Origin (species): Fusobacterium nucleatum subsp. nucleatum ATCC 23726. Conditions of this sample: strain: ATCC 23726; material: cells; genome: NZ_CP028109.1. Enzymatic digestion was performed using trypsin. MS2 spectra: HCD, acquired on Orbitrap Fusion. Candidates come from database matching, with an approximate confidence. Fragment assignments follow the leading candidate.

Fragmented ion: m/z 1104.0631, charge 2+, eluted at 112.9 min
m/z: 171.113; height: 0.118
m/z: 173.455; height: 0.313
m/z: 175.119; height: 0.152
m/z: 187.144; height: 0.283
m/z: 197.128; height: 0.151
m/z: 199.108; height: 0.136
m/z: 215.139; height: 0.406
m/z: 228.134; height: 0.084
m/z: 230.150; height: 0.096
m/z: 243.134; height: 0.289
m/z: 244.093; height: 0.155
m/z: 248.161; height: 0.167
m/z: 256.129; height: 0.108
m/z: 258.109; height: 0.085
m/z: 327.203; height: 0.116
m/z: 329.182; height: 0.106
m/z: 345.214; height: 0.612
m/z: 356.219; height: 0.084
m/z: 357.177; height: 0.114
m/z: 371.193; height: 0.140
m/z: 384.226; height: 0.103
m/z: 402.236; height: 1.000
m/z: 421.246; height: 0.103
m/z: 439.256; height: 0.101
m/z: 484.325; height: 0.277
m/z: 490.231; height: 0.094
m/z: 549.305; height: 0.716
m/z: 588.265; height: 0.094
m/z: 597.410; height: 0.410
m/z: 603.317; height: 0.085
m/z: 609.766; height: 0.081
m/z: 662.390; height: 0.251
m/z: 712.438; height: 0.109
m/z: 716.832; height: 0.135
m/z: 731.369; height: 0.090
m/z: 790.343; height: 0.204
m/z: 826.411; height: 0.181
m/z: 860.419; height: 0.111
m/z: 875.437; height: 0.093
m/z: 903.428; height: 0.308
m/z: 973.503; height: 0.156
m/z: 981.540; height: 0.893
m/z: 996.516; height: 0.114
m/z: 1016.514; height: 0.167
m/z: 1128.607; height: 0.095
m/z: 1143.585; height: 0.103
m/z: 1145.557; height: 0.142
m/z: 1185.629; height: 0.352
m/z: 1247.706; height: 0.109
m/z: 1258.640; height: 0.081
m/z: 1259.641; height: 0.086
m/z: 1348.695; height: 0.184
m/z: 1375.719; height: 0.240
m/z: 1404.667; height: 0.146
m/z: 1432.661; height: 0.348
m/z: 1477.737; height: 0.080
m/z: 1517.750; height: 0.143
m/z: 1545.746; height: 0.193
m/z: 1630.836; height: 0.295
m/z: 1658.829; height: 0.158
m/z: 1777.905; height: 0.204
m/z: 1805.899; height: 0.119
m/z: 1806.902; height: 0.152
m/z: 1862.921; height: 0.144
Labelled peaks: 248.16 [y2], 345.21 [y3], 402.24 [y4], 549.31 [y5], 662.39 [y6], 215.14 [b2], 329.18 [b3], 826.41 [b7], 996.52 [b9], 1143.59 [b10], 1432.66 [b12], 716.83 [b12^2], 1545.75 [b13], 1658.83 [b14], 1805.90 [b15], 1862.92 [b16], 230.15 [y2-H2O], 327.20 [y3-H2O], 384.23 [y4-H2O], 197.13 [b2-H2O], 187.14 [a2], 1404.67 [a12], 1517.75 [a13], 1630.84 [a14], 1777.91 [a15], 171.11 [internal GL], 199.11 [internal PT], 228.13 [internal LN], 243.13 [internal EI], 256.13 [internal GPT], 356.22 [internal EII], 1806.90 [b15+i]
Potential peptides:
1) TLNPERDGLFC[Carbamidomethyl]EIIFGPTK 99%
PTMs: carbamidomethylation on C11
Elemental formula: C99H155N25O30S
Intensity explained: 56%
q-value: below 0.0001
Residues the ladder does not order: T1-L2, P4-D7, G8-L9, C11-E12, T18-K19